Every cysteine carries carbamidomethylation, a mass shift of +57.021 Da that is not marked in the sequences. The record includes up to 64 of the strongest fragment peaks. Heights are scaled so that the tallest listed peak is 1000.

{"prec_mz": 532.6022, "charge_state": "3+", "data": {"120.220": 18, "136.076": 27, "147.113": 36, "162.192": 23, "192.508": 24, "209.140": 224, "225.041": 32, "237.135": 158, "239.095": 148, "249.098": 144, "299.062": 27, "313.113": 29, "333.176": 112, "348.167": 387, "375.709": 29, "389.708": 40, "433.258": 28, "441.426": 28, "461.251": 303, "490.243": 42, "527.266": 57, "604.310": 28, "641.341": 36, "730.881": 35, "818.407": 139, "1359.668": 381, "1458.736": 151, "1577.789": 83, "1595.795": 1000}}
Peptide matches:
1) HVLQYHVDRN(deam)GEK (prob. 0.98)
Mods: deamidation on N10
Molecular formula: C69H106N22O22
Error: -0.3 ppm
Matched intensity: 70%
Bonds covered: 7 of 12
From protein: Endoplasmic reticulum lectin 1 (LOC113497153, A0A7E5VVJ3)
Location: 370-382
Observed mass: 1594.785 Da
Explained peaks: y1 at 147.113, y3 at 333.176, y5 at 604.310, y7 at 818.407, y11 at 1359.668, y12 at 1458.736, b2 at 237.135, b5 at 641.341, b6++ at 389.708, b4-NH3 at 461.251, a2 at 209.140, p at 1595.795, immonium Y at 136.076

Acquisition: The study's record names Spodoptera frugiperda and Trichoplusia ni. Proteogenomic resource study building genome assemblies and gene predictions for the insect cell lines Sf21 (Spodoptera frugiperda) and High Five (Trichoplusia ni). Deep proteomes of each cell line were acquired to validate predicted genes; there is no experimental treatment. Sample conditions: strain: High Five; material: cells; extract: tryptic peptides, high pH reversed-phase prefractionated; method: MaxQuant Andromeda peak list, HCD FTMS. Proteolytic enzyme: trypsin. The peak lists were processed by MaxQuant, which moves fragments of known charge to their 1+ m/z.